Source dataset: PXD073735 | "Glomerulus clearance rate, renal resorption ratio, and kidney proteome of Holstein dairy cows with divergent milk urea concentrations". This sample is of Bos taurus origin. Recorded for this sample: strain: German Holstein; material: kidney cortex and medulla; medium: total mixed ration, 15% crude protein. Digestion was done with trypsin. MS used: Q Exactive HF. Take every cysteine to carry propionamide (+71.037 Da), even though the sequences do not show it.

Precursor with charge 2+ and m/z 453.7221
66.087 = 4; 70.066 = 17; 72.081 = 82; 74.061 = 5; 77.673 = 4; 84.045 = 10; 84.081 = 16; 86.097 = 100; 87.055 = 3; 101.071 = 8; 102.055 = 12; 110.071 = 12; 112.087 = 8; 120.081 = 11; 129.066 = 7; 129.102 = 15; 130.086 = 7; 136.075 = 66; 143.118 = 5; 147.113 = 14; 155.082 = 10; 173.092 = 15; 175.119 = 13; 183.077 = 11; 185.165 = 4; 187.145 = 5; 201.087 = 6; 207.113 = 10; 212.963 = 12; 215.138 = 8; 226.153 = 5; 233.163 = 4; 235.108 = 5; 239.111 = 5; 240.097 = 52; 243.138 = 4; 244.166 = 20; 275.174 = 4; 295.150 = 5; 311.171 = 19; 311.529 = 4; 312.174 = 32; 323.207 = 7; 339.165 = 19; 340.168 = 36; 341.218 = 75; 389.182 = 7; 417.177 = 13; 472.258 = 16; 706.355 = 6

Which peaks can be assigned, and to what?
y1 +K 147.113, y2 +P 244.166, y3 +P 341.218, y4 +M 472.258, y6 +AY 706.355, b2 +EA 201.087, y1-H2O 129.102, y1-NH3 130.086, y2-H2O 226.153, y3-H2O 323.207, b2-H2O 183.077, b4-H2O 417.177, a1 102.055, a2 173.092, Imm-P 70.066, Imm-E-H2O 84.045, Imm-K-NH3 84.081, Imm-Y 136.075

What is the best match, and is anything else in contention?
EAAYMPPK 99%

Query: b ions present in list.
b2.

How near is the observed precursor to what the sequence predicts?
The calculated m/z equals 453.7231; accordingly, the error equals -2.3 ppm.

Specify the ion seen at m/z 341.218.
Assignment for m/z 341.218: y3, i.e. the last 3 residues (PPK), charge 1+.